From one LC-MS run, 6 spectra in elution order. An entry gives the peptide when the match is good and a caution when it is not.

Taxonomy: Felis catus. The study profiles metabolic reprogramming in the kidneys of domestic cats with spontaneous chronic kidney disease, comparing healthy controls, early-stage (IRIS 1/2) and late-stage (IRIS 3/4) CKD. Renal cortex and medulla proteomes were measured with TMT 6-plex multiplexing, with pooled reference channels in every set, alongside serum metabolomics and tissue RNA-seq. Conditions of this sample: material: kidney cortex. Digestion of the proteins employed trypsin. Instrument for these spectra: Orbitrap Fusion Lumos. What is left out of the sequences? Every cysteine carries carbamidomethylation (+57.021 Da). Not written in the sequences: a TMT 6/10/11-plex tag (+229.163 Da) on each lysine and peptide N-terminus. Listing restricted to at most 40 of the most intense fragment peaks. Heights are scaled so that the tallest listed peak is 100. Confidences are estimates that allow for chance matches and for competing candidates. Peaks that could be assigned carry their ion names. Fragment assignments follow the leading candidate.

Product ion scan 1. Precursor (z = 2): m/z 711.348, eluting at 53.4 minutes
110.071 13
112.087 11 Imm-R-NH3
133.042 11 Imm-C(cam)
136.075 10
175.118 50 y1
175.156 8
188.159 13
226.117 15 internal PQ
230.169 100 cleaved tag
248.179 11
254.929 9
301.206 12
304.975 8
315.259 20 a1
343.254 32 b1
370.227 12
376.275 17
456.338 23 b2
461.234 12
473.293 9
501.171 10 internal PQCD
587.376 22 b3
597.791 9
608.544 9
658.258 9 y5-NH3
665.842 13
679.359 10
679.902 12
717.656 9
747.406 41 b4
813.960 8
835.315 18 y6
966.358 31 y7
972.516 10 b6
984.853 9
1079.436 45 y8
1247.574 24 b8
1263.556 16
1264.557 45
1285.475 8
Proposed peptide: IIMCPQCDR
Confidence: 0.99
Other contenders: none in contention
Cleavages seen: 6 of 8
From protein: Anoctamin (ANO6, A0ABI8AKQ5)
Location: 367-375
Species: Felis catus
Neutral mass: 1420.681 Da

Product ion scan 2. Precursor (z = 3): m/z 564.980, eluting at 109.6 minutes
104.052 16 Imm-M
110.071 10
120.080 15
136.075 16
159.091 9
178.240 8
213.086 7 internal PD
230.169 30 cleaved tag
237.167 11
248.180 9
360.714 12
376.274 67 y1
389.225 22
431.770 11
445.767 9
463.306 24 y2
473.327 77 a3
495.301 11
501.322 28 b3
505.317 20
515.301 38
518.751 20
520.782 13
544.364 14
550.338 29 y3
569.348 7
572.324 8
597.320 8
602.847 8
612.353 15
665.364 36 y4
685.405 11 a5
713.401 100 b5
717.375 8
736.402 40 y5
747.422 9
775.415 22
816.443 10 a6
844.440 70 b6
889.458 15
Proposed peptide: GTIPDMIADSSK
Confidence: 0.99
Other contenders: none in contention
Cleavages seen: 8 of 11
From protein: NEDD8-activating enzyme E1 regulatory subunit (NAE1, A0ABI7W4F6)
Location: 307-318
Species: Felis catus
Neutral mass: 1691.918 Da

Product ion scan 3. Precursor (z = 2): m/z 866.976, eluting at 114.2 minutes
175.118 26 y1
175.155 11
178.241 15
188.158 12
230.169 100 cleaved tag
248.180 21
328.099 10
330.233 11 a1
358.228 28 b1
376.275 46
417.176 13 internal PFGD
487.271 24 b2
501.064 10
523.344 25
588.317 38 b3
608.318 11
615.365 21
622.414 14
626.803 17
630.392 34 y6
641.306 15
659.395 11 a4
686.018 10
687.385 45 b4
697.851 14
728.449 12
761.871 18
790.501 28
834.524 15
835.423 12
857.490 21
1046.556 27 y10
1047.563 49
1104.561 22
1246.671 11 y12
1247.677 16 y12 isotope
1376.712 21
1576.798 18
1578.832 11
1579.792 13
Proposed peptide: QETVPFGDAVLATR
Confidence: 0.90
Other contenders: none in contention
Cleavages seen: 6 of 13
From protein: Glutamine-dependent NAD(+) synthetase (NADSYN1, A0ABI7W2E5)
Location: 153-166
Species: Felis catus
Neutral mass: 1731.937 Da

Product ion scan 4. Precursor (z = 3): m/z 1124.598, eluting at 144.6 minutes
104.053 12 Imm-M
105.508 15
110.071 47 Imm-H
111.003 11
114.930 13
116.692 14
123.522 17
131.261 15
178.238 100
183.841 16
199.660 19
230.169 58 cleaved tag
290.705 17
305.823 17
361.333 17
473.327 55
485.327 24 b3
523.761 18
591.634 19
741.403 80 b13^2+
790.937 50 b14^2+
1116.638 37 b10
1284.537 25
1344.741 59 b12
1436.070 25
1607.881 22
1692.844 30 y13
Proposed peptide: AALAGGTTMIIDHVVPEPEASLTEAYEK
Confidence: 0.60
Other contenders: none in contention
Neutral mass: 3370.772 Da

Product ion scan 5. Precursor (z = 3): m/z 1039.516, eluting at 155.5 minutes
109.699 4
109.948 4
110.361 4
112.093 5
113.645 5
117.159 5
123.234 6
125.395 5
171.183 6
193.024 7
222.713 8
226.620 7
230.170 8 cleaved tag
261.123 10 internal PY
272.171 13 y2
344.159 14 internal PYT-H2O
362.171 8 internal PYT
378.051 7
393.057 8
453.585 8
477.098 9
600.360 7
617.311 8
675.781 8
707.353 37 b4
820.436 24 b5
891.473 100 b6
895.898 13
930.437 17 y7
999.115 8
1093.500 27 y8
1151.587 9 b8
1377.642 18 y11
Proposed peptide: FNTDIAPYTTCLINGIYWEQNTPR
Confidence: 0.90
Other contenders: none in contention
Cleavages seen: 8 of 23
From protein: Saccharopine dehydrogenase (NAD(+), L-glutamate-forming) (AASS, A0ABI7W0N0)
Location: 368-391
Species: Felis catus
Neutral mass: 3115.526 Da

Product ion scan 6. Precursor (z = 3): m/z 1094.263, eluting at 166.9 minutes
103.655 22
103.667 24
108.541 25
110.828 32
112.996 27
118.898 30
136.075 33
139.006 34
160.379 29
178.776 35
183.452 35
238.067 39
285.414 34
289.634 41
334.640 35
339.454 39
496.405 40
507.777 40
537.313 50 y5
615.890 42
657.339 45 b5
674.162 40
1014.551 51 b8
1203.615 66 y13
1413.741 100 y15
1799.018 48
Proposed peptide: GPDSAPFLLGLLTNELPLPGPADGATPPPAR
Confidence: 0.60
Other contenders: none in contention
Neutral mass: 3279.767 Da